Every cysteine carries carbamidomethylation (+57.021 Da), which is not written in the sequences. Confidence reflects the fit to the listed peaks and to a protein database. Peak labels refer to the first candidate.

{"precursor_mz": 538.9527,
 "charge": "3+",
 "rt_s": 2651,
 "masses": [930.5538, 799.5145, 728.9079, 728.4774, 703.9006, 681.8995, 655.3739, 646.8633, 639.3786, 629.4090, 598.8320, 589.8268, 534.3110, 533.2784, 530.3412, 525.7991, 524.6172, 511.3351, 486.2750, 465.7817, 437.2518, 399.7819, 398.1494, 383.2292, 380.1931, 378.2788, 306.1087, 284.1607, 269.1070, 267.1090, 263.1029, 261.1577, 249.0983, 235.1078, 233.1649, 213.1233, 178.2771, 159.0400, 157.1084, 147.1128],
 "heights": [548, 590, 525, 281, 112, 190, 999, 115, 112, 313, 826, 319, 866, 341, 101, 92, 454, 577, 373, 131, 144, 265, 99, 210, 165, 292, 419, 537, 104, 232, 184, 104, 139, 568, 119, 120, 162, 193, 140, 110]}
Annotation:
147.1128,y1
261.1577,y2
530.3412,y4
629.4090,y5
728.4774,y6
799.5145,y7
930.5538,y8
465.7817,y8 2+
534.3110,y9 2+
598.8320,y10 2+
655.3739,y11 2+
437.2518,y11 3+
728.9079,y12 2+
486.2750,y12 3+
159.0400,b1
306.1087,b2
525.7991,y9-NH3 2+
589.8268,y10-H2O 2+
646.8633,y11-NH3 2+
533.2784,precursor-NH3 3+
249.0983,int. EH-H2O
267.1090,int. EH
269.1070,int. HM
380.1931,int. LEH
398.1494,int. EHM
Proposed sequence: [Carbamyl]-DFLEHMAVVRINK
Certainty: fairly high
Calculated monoisotopic mass: 1613.8348 Da
Precursor error: +0.9 ppm
Cleavages seen: 11 of 12
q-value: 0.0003
Stretches of unproven order: R10-I11

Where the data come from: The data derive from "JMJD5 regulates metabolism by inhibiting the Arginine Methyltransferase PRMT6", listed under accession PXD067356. Species in the dataset: Homo sapiens and Mus musculus. Experimental condition: genotype: JMJD5 catalytically dead mutant. Proteolytic enzyme: trypsin. Fragmentation was carried out by HCD, with Orbitrap Fusion Lumos as the instrument.